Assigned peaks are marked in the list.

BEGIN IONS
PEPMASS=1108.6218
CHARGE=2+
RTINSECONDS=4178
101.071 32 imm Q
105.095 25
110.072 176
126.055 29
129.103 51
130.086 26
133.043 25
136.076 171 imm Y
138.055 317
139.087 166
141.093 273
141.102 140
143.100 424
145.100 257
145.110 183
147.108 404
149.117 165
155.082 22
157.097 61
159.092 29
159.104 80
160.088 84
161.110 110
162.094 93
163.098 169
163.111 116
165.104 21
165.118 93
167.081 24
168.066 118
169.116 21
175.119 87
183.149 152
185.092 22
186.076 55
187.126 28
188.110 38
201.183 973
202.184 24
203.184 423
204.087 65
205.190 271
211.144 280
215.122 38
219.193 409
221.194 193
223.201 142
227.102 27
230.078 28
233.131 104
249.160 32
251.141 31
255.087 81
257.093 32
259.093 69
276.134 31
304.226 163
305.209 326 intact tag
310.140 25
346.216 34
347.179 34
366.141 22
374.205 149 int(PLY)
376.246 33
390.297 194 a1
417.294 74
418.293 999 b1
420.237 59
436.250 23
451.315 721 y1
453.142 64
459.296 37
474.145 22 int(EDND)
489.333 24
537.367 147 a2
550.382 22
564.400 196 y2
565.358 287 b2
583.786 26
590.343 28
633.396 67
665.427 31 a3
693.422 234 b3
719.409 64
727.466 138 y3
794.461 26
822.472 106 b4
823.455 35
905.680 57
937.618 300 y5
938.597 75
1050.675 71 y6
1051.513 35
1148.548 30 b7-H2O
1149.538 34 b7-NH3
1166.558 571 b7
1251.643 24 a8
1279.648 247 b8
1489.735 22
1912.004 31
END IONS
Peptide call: [iTRAQ8plex]-LFQEDNDIPLYLK[iTRAQ8plex] (firm)
Calculated mass: 2215.2350 Da | Backbone bonds with an ion: 9 of 12 | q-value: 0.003 | Protein: Cytochrome c oxidase subunit 7A1, mitochondrial (COX7A1, P24310) | Observed mass: 2215.229 Da | Stretches of unproven order: D5-D7, P9-L10

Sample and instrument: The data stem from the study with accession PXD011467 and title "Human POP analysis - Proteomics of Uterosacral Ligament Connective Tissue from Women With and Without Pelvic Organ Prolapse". The sample comes from Homo sapiens. Sample conditions: material: uterosacral ligament connective tissue. The protease used was trypsin. Mass spectrometer used: Q Exactive.